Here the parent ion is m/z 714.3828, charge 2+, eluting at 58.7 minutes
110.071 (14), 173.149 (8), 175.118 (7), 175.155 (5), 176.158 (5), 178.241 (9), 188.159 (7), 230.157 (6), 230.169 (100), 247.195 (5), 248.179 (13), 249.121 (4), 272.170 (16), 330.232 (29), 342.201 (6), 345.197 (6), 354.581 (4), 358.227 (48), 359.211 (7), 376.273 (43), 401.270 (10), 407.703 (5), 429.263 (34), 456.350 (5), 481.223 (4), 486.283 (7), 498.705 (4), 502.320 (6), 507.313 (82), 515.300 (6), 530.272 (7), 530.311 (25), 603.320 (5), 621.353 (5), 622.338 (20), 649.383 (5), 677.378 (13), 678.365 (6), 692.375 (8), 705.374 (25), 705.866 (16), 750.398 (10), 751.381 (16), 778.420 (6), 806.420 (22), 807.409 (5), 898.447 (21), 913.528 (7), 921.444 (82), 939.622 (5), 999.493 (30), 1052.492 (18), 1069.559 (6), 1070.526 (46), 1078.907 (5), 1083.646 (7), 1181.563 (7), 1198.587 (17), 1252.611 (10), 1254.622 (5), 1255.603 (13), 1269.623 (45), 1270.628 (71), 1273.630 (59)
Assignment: [+229.1629]-QATFEN[+0.9840]MK[+229.1629]
Match confidence: 0.99
Mods: a TMT 6/10/11-plex tag on the N-terminus, deamidation on N6 and a TMT 6/10/11-plex tag on K8
Molecular formula: C57[13C]8H104N12[15N]2O19S
Precursor mass error: -1.5 ppm
Cleavages seen: 7 of 7
Protein: Sulfotransferase (LOC101091113, A0ABI7XJ22)
Protein's organism: Felis catus
Precursor neutral mass: 1426.751 Da
Annotated peaks: 230.169 tag ion; 249.121 internal TF; 330.232 a1; 358.227 b1; 376.273 y1; 401.270 a2; 429.263 b2; 502.320 a3; 507.313 y2; 530.311 b3; 622.338 y3; 649.383 a4; 677.378 b4; 705.374 precursor-H2O^2+; 705.866 precursor-NH3^2+; 751.381 y4; 778.420 a5; 806.420 b5; 898.447 y5; 921.444 b6; 999.493 y6; 1052.492 b7; 1070.526 y7

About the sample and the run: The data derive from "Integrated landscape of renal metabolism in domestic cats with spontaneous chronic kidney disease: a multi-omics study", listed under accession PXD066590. The analysed material came from Felis catus. The digesting enzyme was trypsin. Instrument = Orbitrap Fusion Lumos.